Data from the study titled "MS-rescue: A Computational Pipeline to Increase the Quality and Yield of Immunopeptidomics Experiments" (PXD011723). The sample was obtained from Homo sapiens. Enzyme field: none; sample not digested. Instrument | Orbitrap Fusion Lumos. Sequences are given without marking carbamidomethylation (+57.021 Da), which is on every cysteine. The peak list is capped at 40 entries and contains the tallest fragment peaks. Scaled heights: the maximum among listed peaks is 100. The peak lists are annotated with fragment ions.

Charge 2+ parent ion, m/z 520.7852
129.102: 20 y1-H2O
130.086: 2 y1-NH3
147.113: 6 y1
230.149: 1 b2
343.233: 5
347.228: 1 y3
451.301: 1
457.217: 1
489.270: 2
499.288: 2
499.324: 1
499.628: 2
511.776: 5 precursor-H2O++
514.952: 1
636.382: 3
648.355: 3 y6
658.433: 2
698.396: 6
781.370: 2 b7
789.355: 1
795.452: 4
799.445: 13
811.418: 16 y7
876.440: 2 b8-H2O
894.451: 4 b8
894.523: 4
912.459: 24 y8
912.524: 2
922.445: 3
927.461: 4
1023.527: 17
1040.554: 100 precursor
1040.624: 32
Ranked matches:
1. KTYETASLK (0.99)
Molecular formula: C46H77N11O16
Calculated monoisotopic mass: 1039.5550 Da
Explained intensity: 63%
Cleavages seen: 6 of 8
Protein's organism: Homo sapiens
Measured neutral mass: 1039.556 Da
Stretches of unproven order: E4-A6